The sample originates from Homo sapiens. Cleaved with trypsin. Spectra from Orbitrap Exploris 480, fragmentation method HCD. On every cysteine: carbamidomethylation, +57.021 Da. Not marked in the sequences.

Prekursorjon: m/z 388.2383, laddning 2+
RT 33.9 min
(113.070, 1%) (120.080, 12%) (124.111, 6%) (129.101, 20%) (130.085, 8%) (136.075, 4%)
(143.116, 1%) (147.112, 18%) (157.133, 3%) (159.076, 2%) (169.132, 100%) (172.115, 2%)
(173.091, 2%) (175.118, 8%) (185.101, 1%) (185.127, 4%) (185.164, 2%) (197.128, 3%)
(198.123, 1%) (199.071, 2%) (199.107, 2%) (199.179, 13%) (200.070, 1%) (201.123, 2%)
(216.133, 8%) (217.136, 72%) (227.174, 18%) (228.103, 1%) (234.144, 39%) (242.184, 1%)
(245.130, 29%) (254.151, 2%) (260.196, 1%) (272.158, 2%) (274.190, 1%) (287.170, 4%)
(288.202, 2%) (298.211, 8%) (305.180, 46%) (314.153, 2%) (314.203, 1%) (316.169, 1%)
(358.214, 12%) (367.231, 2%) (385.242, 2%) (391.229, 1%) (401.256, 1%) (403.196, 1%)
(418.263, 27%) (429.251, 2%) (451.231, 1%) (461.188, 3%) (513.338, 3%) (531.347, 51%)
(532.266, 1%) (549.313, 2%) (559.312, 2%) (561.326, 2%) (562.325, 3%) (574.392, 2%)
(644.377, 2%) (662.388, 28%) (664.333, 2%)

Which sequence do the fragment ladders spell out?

The precursor sits at m/z 388.2383 with charge 2+, so the neutral mass is 774.462 Da.

The y series goes from the C-terminus, and its starting value is water plus a proton (19.018):
y1 147.112: +128.094 = K
y2 234.144: +87.032 = S
y3 305.180: +71.036 = A
y4 418.263: +113.083 = L/I
y5 531.347: +113.084 = L/I
y6 662.388: +131.041 = M
MH+ minus the last y ion: 113.08 = L/I

The b-ion series, read from the N-terminus, with a start of 1.007 (one proton):
b2 245.130: +244.123 = a gap consistent with F + P, or L/I + M
b3 358.214: +113.084 = L/I

Peptide match LMLLASK; calc. mass 774.467 Da. Telling L from I takes more than these masses.

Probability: 99%
Marked peaks: 147.112 y1+ | 234.144 y2+ | 305.180 y3+ | 418.263 y4+ | 531.347 y5+ | 662.388 y6+ | 245.130 b2+ | 358.214 b3+ | 129.101 y1-H2O+ | 130.085 y1-NH3+ | 216.133 y2-H2O+ | 287.170 y3-H2O+ | 201.123 y4-NH3++ | 513.338 y5-H2O+ | 644.377 y6-H2O+ | 217.136 a2+ | 157.133 internal LA-CO | 159.076 internal AS | 185.127 internal LA | 199.179 internal LL-CO | 227.174 internal LL | 254.151 internal LAS-H2O | 272.158 internal LAS | 298.211 internal LLA | 385.242 internal LLAS | 429.251 internal MLLA